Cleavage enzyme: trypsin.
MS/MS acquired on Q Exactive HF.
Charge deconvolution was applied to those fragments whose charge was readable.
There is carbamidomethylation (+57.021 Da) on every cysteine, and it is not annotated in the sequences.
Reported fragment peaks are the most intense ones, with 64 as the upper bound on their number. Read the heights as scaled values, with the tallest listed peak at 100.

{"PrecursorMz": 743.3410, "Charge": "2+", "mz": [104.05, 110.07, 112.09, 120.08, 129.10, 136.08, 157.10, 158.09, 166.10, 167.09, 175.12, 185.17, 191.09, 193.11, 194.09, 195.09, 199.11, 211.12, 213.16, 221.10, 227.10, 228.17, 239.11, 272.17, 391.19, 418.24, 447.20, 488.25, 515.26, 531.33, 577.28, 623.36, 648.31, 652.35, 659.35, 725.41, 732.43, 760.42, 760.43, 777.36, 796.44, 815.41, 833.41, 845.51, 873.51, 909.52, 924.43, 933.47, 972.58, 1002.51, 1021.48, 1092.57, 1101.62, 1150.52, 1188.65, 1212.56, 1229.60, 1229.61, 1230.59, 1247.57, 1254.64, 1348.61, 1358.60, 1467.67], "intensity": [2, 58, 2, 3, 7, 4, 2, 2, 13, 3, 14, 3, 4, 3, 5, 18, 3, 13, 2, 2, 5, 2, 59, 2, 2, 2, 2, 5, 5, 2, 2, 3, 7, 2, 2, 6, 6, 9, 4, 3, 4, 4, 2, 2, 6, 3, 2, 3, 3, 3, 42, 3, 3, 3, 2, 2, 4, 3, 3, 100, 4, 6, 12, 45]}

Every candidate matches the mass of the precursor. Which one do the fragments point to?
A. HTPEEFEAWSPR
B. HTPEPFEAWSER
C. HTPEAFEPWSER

Chosen: B (HTPEPFEAWSER). Matching b and y ions: 7 for A, 11 for B and 8 for C.

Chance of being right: 0.99
Assignments: 175.12 is y1; 391.19 is y3; 577.28 is y4; 648.31 is y5; 777.36 is y6; 924.43 is y7; 1021.48 is y8; 1150.52 is y9; 1247.57 is y10; 1348.61 is y11; 239.11 is b2; 158.09 is y1-NH3; 221.10 is b2-H2O; 447.20 is b4-H2O; 211.12 is a2; 199.11 is internal TP; 227.10 is internal PE; 110.07 is imm H; 112.09 is imm R-NH3; 120.08 is imm F